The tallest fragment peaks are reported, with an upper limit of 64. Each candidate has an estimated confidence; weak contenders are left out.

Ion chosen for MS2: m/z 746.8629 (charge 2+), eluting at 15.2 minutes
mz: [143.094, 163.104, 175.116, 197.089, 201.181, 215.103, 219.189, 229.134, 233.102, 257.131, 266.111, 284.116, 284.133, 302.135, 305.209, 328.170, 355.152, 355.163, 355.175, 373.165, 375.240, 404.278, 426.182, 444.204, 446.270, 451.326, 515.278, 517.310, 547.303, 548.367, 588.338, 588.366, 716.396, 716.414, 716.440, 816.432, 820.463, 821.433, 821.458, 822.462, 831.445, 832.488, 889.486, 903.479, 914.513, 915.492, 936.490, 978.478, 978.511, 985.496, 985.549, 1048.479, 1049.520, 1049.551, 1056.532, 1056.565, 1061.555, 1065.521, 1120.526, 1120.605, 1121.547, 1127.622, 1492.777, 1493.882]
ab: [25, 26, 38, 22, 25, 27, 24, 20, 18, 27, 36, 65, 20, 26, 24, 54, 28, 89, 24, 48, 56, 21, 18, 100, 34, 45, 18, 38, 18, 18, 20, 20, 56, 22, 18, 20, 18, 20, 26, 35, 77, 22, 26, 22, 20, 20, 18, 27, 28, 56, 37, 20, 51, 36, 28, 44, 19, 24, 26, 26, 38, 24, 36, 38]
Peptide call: (+42.01)-ATSAAAM(+15.99)DGAAAASLR
Certainty: firm, 99%
Not ruled out: none
Calculated monoisotopic mass: 1491.6988 Da
Error: +8.4 ppm
Explained intensity: 34%
Precursor neutral mass: 1491.711 Da
Assigned peaks:
175.12	y1
375.24	y3
446.27	y4
517.31	y5
588.34	y6
716.41	y8
831.45	y9
978.48	y10
1049.52	y11
1120.53	y12
215.10	b2
302.14	b3
373.17	b4
444.20	b5
197.09	b2-H2O
355.16	b4-H2O

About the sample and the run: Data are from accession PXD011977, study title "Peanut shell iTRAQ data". Derived from Arachis hypogaea. Recorded for this sample: run type: fraction series; material: shell; extract: high-pH reversed-phase peptide fraction; itraq channels: mixed treatment conditions. The proteins had been digested by trypsin. The experiment used TripleTOF 5600 as its mass spectrometer.